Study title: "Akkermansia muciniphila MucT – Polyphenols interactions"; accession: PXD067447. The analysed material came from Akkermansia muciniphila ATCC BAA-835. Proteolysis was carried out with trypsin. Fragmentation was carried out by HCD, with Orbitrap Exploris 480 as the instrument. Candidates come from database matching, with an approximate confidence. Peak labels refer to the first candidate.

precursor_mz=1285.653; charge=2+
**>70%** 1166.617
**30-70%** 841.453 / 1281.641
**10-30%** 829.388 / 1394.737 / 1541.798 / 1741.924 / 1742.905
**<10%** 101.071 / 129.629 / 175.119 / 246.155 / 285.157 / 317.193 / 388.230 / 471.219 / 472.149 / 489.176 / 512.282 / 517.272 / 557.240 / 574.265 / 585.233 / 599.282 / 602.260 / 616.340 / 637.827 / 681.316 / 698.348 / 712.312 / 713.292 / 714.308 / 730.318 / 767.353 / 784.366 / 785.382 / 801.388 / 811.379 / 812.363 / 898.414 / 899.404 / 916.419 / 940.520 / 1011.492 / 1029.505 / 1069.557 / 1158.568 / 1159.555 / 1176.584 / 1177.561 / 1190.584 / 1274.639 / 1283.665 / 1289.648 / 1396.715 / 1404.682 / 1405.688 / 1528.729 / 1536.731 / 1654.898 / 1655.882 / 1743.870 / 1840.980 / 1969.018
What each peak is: y1 +R = 175.12, y2 +A = 246.16, y3 +A = 317.19, y4 +A = 388.23, y5 +E = 517.27, y6 +V = 616.34, y8 +PQ = 841.45, y9 +V = 940.52, y10 +E = 1069.56, y11 +P = 1166.62, y12 +D = 1281.64, y13 +I = 1394.74, y14 +F = 1541.80, y16 +SL = 1741.92, y17 +V = 1840.98, b5 = 489.18, b6 +I = 602.26, b7 +Q = 730.32, b8 +V = 829.39, b9 +S = 916.42, b10 +L = 1029.51, b12 +FI = 1289.65, b13 +D = 1404.68, b5-NH3 = 472.15, b6-NH3 = 585.23, b7-H2O = 712.31, b7-NH3 = 713.29, b8-H2O = 811.38, b8-NH3 = 812.36, b9-H2O = 898.41, b10-H2O = 1011.49, b11-H2O = 1158.57, b11-NH3 = 1159.56, a6 = 574.27, a8 = 801.39, int NGI = 285.16, Imm-Q = 101.07, b13 isotope = 1405.69
Proposed peptides: {"MADNGIQVSLFIDPEVPQVEAAAR": "99%"}
Modifications: none
Backbone bonds with an ion: 18 of 23
Organism: Akkermansia muciniphila
Order not shown by the fragments: M1-G5, P17-Q18